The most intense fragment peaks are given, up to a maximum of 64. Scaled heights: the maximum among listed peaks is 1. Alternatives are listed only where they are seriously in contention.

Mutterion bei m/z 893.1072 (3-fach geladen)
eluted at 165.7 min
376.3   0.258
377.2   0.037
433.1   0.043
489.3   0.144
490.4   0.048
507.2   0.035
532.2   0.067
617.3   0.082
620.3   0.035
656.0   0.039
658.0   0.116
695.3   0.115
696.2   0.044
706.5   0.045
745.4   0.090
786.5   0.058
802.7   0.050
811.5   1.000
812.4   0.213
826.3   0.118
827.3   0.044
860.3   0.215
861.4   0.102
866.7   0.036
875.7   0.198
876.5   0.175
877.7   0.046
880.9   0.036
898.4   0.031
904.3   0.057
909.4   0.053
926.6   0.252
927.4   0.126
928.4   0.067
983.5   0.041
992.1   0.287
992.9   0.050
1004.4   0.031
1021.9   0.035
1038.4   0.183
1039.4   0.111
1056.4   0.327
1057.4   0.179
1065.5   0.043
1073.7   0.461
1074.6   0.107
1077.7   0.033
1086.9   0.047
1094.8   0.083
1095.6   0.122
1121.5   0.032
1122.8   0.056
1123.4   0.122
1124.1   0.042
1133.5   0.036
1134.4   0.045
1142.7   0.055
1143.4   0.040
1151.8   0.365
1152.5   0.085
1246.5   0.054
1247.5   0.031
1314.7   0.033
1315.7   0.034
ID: GFEVVYMTEPIDEYC[+57.0215]VQQLK[+229.1629]
Estimated confidence: secure
PTMs: carbamidomethylation on C15 and a TMT 6/10/11-plex tag on K20; Formula: C118[13C]4H186N25[15N]O37S2; Calculated mass: 2676.3018 Da; Precursor error: -0.8 ppm; Intensity explained: 65%; Cleavages seen: 11 of 19; Neutral mass: 2676.300 Da; Residues the ladder does not order: G1-V4, P10-Y14, C15-V16
Peak labels:
376.3   0.258 [y1]
377.2   0.037 [y1 iso1]
433.1   0.043 [b4]
489.3   0.144 [y2]
490.4   0.048 [y2 iso1]
507.2   0.035 [none]
532.2   0.067 [b5]
617.3   0.082 [y3]
620.3   0.035 [none]
656.0   0.039 [none]
658.0   0.116 [none]
695.3   0.115 [b6]
696.2   0.044 [b6 iso1]
706.5   0.045 [none]
745.4   0.090 [y4]
786.5   0.058 [none]
802.7   0.050 [none]
811.5   1.000 [y11(2+)]
812.4   0.213 [none]
826.3   0.118 [b7]
827.3   0.044 [b7 iso1]
860.3   0.215 [none]
861.4   0.102 [none]
866.7   0.036 [none]
875.7   0.198 [y12(2+)]
876.5   0.175 [none]
877.7   0.046 [none]
880.9   0.036 [none]
898.4   0.031 [none]
904.3   0.057 [none]
909.4   0.053 [b8-H2O]
926.6   0.252 [y13(2+)]
927.4   0.126 [none]
928.4   0.067 [none]
983.5   0.041 [none]
992.1   0.287 [y14(2+)]
992.9   0.050 [none]
1004.4   0.031 [y6]
1021.9   0.035 [none]
1038.4   0.183 [b9-H2O]
1039.4   0.111 [b9-H2O iso1]
1056.4   0.327 [b9]
1057.4   0.179 [b9 iso1]
1065.5   0.043 [none]
1073.7   0.461 [y15(2+)]
1074.6   0.107 [none]
1077.7   0.033 [none]
1086.9   0.047 [none]
1094.8   0.083 [b18(2+)]
1095.6   0.122 [none]
1121.5   0.032 [none]
1122.8   0.056 [none]
1123.4   0.122 [y16(2+)]
1124.1   0.042 [none]
1133.5   0.036 [none]
1134.4   0.045 [none]
1142.7   0.055 [none]
1143.4   0.040 [none]
1151.8   0.365 [b19(2+)]
1152.5   0.085 [none]
1246.5   0.054 [none]
1247.5   0.031 [none]
1314.7   0.033 [none]
1315.7   0.034 [none]

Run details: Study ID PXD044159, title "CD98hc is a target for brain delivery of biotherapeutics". Sample source (organism): Homo sapiens. Peptides were produced with trypsin as the protease. The instrument was Orbitrap Fusion, and the fragmentation method was CID. Fragment m/z values are accurate only to about 0.5.